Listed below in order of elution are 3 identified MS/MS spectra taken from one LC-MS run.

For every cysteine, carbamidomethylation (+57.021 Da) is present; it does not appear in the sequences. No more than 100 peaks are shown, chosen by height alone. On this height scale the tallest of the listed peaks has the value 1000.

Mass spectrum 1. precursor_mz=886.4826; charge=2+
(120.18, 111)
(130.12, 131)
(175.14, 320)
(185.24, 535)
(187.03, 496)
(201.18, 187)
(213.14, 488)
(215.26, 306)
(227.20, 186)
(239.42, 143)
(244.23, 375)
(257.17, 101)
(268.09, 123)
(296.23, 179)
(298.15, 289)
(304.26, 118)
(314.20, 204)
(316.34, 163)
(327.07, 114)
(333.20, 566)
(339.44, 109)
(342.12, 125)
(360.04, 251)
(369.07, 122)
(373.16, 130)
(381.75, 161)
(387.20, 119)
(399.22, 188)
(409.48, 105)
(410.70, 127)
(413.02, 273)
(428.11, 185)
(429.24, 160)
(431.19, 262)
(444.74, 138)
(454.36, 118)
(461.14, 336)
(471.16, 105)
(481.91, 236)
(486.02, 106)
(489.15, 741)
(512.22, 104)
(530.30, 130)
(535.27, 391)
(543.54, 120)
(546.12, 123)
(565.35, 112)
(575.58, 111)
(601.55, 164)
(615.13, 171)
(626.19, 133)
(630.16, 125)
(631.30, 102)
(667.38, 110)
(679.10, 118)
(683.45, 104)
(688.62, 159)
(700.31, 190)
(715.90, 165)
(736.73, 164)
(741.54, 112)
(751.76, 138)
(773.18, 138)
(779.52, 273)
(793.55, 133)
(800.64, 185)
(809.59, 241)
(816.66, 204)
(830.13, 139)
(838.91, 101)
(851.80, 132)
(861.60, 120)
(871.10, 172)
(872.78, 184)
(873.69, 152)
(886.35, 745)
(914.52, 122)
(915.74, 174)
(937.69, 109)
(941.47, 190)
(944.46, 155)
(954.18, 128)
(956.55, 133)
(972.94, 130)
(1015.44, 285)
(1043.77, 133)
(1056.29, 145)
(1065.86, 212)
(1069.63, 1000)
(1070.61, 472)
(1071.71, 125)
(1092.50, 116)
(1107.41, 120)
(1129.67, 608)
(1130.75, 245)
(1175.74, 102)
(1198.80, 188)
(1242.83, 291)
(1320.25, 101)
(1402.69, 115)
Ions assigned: 333.20 y3 +SAR, 944.46 y8, 1015.44 y9 +A, 1129.67 y10 +N, 565.35 y10²⁺, 1242.83 y11 +L, 316.34 b3 +TTL, 431.19 b4 +D, 530.30 b5 +V, 956.55 b9, 185.24 b2-H2O, 298.15 b3-H2O, 512.22 b5-H2O, 175.14 y1 or a2, 1130.75 y10 isotope
Best hit: TTLDVLNAQQELLSAR 0.99
Cleavages seen: 8 of 15

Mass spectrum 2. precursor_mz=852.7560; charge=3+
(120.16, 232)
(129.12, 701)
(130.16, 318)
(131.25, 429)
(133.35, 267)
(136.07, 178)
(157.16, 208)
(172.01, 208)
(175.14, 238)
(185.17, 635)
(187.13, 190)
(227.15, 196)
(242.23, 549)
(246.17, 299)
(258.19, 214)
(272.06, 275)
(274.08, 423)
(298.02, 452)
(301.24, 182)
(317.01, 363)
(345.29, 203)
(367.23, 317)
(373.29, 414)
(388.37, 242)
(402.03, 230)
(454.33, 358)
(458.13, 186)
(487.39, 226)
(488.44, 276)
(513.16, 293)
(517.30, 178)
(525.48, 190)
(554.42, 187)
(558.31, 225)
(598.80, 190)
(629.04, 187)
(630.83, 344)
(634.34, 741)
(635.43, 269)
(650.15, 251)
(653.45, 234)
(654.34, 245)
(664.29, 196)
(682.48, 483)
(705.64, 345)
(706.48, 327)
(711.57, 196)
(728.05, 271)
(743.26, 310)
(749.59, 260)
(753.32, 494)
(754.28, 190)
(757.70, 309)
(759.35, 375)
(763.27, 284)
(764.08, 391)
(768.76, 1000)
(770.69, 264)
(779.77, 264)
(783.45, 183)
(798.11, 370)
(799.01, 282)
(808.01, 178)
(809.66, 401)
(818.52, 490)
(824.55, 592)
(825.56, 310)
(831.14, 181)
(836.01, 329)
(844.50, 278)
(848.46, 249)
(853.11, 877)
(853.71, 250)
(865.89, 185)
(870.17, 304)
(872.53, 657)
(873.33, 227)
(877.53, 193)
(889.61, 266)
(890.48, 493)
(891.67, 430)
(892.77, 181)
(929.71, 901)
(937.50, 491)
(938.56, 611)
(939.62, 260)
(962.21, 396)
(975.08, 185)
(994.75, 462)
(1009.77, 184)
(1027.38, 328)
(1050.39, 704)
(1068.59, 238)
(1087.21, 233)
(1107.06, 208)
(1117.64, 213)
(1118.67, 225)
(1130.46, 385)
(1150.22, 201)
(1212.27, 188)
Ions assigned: 175.14 y1 +R, 246.17 y2 +A, 317.01 y3 +A, 454.33 y4 +H, 682.48 y6 +LD, 753.32 y7 +A, 824.55 y8 +A, 937.50 y9 +L, 763.27 y16²⁺, 929.71 y19²⁺ +DFA, 1050.39 y21²⁺ +LQ, 1130.46 y22²⁺ +C, 185.17 b2 +LA, 458.13 b4 +LC, 994.75 b20²⁺, 664.29 y6-H2O, 157.16 a2 or y1-H2O, 120.16 imm F, 754.28 y7 isotope, 825.56 y8 isotope
Best hit: LALCLQDFAGSADADALAALDHAAR 0.99
Cleavages seen: 14 of 24

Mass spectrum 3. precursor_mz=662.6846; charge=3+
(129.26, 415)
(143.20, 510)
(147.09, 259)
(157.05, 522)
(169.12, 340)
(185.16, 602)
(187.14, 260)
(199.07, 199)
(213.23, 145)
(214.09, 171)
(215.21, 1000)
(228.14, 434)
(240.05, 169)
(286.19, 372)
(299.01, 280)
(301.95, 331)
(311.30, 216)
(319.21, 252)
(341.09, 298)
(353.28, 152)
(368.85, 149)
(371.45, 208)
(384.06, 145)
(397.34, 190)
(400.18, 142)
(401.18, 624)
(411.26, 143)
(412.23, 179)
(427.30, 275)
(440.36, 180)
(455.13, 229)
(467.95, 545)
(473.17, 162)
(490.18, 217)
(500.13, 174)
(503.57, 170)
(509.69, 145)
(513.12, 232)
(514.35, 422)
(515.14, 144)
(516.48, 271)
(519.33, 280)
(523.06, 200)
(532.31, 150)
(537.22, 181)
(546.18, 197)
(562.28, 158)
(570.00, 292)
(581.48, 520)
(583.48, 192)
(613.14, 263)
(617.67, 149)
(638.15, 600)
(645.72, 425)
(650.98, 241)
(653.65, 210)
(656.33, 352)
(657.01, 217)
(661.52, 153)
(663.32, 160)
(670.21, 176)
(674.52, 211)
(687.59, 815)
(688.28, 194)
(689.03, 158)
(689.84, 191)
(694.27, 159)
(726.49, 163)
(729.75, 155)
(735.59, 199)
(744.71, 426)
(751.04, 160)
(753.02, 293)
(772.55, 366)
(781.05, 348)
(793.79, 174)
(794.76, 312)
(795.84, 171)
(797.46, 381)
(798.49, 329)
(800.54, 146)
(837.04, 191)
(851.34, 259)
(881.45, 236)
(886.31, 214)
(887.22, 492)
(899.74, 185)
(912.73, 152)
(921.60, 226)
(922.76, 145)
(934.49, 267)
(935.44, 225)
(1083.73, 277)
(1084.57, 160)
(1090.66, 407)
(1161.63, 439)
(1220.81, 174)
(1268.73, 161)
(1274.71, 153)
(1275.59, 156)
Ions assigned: 147.09 y1 +K, 319.21 y3 +TA, 519.33 y5 +AE, 797.46 y7 +FM, 934.49 y8 +H, 467.95 y8²⁺, 1090.66 y10 +GV, 546.18 y10²⁺, 1161.63 y11 +A, 581.48 y11²⁺, 1274.71 y12 +L, 638.15 y12²⁺, 687.59 y13²⁺ +V, 793.79 y15²⁺ +VI, 851.34 y16²⁺ +D, 215.21 b2 +VD, 286.19 b3 +A, 401.18 b4 +D, 129.26 y1-H2O, 187.14 a2, 657.01 precursor-H2O³⁺
Best hit: VDADVIVLAGVHFMAETAK 0.99
Cleavages seen: 12 of 18
Taxon: Methylorubrum extorquens

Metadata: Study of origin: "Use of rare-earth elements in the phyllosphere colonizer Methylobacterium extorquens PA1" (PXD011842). Source organism: Methylorubrum extorquens PA1. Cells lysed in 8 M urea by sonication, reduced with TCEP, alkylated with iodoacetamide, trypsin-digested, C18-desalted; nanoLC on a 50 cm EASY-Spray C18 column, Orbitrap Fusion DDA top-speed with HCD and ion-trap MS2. Sample details: strain: PA1; material: bacterial cells. The proteins underwent trypsin digestion. Mass spectrometer: Orbitrap Fusion. Fragmentation method: HCD. MS2 resolution: low (0.5 m/z tolerance).